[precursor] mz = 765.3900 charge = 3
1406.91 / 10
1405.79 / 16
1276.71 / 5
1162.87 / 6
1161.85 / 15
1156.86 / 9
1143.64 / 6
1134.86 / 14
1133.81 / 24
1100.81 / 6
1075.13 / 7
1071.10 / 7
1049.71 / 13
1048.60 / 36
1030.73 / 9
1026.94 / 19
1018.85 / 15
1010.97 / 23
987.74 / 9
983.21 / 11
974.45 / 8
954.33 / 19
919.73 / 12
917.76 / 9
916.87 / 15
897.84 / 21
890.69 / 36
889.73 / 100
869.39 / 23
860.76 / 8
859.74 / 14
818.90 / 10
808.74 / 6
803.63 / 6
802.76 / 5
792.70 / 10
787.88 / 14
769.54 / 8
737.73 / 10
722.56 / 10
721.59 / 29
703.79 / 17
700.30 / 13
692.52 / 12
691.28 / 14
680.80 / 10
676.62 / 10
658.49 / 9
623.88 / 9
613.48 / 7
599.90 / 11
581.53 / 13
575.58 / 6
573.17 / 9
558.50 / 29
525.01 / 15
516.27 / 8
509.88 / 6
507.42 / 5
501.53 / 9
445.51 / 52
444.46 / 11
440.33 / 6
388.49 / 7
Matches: {"[Acetyl]-SLSQSFENLLDEPAYGLIQK": "favoured, 75%", "other": "outside chance, 25%"}
Interpreted peaks: y(3) 388.49, b(4)-H2O 440.33, y(8)(2+) 445.51, y(4) 501.53, y(9)(2+) 509.88, y(5) 558.50, b(10)(2+) 581.53, y(11)(2+) 623.88, y(12)(2+) 680.80, b(12)(2+) 703.79, y(6) 721.59, y(6) iso1 722.56, y(13)(2+) 737.73, y(7) 792.70, b(7)-H2O 803.63, b(15)(2+) 869.39, y(8) 889.73, y(8) iso1 890.69, b(16)(2+) 897.84, b(17)(2+) 954.33, y(17)(2+) 983.21, b(18)(2+) 1010.97, y(9) 1018.85, y(18)(2+) 1026.94, b(9)-H2O 1030.73, b(9) 1048.60, b(9) iso1 1049.71, y(10) 1133.81, y(10) iso1 1134.86, b(10)-H2O 1143.64, b(10) 1161.85, b(10) iso1 1162.87, b(11) 1276.71, b(12) 1405.79, b(12) iso1 1406.91

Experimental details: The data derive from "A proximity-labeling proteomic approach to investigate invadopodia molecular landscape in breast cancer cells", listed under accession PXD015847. Sample organism: Homo sapiens. Proteins were cut into peptides with trypsin. Mass spectrometer: LTQ Orbitrap Velos. Fragments were measured at unit resolution, so match them within 0.5 m/z.